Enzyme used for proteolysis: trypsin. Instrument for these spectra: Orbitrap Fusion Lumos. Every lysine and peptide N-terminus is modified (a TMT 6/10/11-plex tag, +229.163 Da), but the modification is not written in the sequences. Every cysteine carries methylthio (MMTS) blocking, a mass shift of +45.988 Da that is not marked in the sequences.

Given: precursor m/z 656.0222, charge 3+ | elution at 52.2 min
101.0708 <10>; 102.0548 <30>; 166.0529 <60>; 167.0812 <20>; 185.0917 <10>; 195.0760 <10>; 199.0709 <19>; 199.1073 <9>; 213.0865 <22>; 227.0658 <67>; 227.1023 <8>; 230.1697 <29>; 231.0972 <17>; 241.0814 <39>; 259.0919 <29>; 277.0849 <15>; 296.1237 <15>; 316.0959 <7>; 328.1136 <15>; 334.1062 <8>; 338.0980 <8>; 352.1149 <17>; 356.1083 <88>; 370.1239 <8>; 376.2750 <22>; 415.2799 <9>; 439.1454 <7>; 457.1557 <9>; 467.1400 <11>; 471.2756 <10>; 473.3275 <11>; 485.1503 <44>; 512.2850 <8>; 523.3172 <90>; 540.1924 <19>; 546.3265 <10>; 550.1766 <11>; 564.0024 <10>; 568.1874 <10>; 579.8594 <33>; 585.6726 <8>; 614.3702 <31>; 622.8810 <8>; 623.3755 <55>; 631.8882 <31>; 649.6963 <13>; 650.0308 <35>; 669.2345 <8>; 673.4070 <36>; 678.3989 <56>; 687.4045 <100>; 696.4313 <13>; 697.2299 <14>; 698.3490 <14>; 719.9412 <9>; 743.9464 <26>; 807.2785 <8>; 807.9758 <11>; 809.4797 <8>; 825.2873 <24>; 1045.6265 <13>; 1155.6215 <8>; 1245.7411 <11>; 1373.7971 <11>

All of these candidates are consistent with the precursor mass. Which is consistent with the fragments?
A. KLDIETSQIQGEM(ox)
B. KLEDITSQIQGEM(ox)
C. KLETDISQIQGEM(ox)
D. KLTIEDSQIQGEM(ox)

Candidate C: KLETDISQIQGEM(ox). b and y ions matched to peaks: 9 for A, 10 for B, 12 for C and 9 for D.

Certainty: firm, 99%
Ion assignments:
  101.0708 imm(Q)
  102.0548 imm(E)
  166.0529 y1
  230.1697 intact tag
  231.0972 y2-64
  277.0849 y2-18
  334.1062 y3-18
  352.1149 y3
  415.2799 b3^2+
  523.3172 b5^2+
  579.8594 b6^2+
  614.3702 b7-18^2+
  623.3755 b7^2+
  678.3989 b8-18^2+
  687.4045 b8^2+
  743.9464 b9^2+
  807.9758 b10^2+
  1045.6265 b5
  1245.7411 b7
  1373.7971 b8